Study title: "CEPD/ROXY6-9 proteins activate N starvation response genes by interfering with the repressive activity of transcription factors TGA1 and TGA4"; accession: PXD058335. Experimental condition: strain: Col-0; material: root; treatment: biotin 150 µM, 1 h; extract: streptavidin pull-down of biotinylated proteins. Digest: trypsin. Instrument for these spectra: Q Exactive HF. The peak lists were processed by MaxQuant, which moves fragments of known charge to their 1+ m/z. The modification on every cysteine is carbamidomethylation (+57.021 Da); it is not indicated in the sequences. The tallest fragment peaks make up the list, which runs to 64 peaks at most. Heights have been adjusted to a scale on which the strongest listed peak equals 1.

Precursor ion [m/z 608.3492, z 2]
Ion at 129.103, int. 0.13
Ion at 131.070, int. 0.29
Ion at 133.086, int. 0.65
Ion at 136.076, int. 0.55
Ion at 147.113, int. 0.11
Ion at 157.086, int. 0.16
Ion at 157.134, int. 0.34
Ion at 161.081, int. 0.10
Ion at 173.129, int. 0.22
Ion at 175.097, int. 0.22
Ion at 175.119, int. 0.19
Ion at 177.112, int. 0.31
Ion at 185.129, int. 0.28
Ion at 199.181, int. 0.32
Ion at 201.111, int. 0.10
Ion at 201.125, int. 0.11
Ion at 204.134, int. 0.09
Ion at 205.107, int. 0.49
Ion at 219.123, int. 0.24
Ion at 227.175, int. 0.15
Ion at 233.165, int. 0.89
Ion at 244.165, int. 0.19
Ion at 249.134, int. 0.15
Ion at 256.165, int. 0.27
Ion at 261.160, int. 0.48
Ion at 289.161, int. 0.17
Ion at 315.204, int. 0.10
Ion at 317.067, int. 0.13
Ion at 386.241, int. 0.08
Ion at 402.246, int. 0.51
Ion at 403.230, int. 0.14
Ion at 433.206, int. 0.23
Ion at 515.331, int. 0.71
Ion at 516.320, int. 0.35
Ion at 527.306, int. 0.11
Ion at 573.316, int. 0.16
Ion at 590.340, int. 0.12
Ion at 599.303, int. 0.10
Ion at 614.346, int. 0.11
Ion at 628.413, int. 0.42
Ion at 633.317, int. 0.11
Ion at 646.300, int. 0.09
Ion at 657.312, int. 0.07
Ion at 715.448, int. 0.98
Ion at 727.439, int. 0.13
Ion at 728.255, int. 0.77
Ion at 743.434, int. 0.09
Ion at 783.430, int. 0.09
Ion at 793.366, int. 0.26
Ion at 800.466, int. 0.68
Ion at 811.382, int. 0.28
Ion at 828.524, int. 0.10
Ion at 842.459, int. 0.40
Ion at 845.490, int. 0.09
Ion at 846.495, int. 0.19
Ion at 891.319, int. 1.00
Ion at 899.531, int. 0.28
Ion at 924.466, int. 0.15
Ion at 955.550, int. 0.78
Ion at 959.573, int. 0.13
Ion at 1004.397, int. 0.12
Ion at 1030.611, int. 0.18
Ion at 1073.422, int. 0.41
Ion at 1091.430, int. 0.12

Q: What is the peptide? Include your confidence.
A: FLLDLDIAAPK
Confidence: secure
Not ruled out: none in contention

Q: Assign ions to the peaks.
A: 147.113 y(1), 244.165 y(2), 315.204 y(3), 386.241 y(4), 614.346 y(6), 727.439 y(7), 842.459 y(8), 955.550 y(9), 261.160 b(2), 129.103 y(1)-H2O, 233.165 a(2)

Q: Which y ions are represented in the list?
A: y1, y2, y3, y4, y6, y7, y8 and y9.

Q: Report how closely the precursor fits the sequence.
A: The theoretical value, m/z 608.3528, yields a relative error of -5.9 ppm.

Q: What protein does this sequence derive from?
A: Pleckstrin homology (PH) domain-containing protein (DL4605C, F4JNE2), residues 637 to 647 (other genes whose proteins hold it: 4).